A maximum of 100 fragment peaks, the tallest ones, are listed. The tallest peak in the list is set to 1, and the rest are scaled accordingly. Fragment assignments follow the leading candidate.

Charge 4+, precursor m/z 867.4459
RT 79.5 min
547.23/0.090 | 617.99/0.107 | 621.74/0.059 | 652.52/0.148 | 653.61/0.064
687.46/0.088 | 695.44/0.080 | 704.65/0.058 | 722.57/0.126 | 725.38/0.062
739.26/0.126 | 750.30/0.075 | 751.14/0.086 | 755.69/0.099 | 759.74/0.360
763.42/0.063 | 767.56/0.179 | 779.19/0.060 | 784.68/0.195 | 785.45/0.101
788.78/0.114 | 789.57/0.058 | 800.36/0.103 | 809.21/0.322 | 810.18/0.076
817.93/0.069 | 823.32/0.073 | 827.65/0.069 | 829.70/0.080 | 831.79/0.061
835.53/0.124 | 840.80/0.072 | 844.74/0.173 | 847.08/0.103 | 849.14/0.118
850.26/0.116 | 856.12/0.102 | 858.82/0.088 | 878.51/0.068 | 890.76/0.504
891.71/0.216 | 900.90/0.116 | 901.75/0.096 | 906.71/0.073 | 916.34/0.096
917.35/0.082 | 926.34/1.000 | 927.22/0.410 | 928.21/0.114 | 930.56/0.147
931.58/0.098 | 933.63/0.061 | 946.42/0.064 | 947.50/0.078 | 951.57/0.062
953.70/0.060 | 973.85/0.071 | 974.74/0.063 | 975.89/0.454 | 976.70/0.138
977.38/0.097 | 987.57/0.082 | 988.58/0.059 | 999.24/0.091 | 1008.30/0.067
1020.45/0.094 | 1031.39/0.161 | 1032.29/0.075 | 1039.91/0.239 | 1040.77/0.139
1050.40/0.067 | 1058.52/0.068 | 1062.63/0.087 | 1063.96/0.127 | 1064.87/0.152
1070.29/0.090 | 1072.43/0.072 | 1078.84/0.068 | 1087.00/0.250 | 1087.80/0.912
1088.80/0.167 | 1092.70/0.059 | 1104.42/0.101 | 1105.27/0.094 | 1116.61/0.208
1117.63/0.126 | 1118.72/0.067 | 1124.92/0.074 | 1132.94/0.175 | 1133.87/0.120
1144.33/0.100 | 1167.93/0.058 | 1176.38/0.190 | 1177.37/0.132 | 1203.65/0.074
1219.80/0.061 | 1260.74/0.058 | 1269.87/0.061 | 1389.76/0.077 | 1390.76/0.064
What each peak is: 722.57 -> y6; 835.53 -> y7; 1219.80 -> y10; 890.76 -> y15²⁺; 926.34 -> y16²⁺; 617.99 -> y16³⁺; 975.89 -> y17²⁺; 1039.91 -> y18²⁺; 1132.94 -> y20²⁺; 755.69 -> y20³⁺; 1176.38 -> y21²⁺; 652.52 -> b5; 767.56 -> b6; 930.56 -> b7; 987.57 -> b8; 1116.61 -> b9; 1203.65 -> b10; 1260.74 -> b11; 1389.76 -> b12; 759.74 -> b13²⁺; 809.21 -> b14²⁺; 844.74 -> b15²⁺; 1104.42 -> y19²⁺ or y29³⁺; 653.61 -> b5 M+1; 931.58 -> b7 M+1; 988.58 -> b8 M+1; 1117.63 -> b9 M+1; 1390.76 -> b12 M+1
Best match: RPWLVDYGESGEQVAGFVKEC(cam)SHITFLTIK
P(correct): 99%
Molecular formula: C158H240N40O46S | Calculated mass: 3465.7391 Da | Precursor error: +4.4 ppm | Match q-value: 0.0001 | Taxon: Rattus norvegicus | Neutral mass: 3465.754 Da

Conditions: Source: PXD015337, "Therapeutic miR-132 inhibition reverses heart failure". The sample was prepared from Rattus norvegicus. Sample conditions: material: neonatal rat cardiomyocytes, membrane protein fraction. Protease: trypsin. Note that the instrument was Orbitrap Fusion Lumos. Expect fragment mass errors of up to 0.5 m/z.